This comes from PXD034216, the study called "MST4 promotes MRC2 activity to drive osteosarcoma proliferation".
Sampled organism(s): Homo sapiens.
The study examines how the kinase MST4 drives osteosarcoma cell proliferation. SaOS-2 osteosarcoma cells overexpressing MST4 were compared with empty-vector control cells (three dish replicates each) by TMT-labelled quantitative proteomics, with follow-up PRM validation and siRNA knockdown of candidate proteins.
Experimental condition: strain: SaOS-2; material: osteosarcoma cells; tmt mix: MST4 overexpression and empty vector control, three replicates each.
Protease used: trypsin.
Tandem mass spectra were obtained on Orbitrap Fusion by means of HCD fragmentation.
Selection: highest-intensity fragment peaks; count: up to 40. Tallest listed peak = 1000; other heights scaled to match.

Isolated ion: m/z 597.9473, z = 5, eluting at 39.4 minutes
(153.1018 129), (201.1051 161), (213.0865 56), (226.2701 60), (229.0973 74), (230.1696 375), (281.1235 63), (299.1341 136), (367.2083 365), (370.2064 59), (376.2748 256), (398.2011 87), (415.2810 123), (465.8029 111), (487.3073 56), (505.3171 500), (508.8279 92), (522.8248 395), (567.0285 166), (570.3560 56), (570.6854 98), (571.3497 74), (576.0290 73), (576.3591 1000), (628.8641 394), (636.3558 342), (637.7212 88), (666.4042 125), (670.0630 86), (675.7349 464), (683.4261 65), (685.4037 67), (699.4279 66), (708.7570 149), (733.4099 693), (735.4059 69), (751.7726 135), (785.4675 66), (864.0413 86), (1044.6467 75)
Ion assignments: 376.2748 = y1 | 505.3171 = y2 | 636.3558 = y3 | 733.4099 = y4 | 367.2083 = y4^2+ | 415.2810 = b3^2+ | 465.8029 = b4^2+ | 1044.6467 = b5 | 522.8248 = b5^2+ | 571.3497 = b6^2+ | 628.8641 = b7^2+ | 685.4037 = b8^2+ | 864.0413 = b9^2+ | 576.3591 = b9^3+ | 637.7212 = b11^3+ | 675.7349 = b12^3+ | 708.7570 = b13^3+ | 751.7726 = b14^3+ | 487.3073 = y2-H2O | 213.0865 = internal PD | 281.1235 = internal PSN-H2O | 299.1341 = internal PSN | 398.2011 = internal PSNV | 683.4261 = internal PDIK(+229.16) | 230.1696 = tag ion
Peptide matches: {"(+229.16)-K(+229.16)LETNPDIK(+229.16)PSNVEPMEK(+229.16)": "99%"}
Chemical formula: C121[13C]16H229N27[15N]4O39S; Error: -0.9 ppm; Cleavages seen: 14 of 17; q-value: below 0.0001; Precursor neutral mass: 2984.700 Da; Order not fixed by the main ion series: K1-E3, P10-S11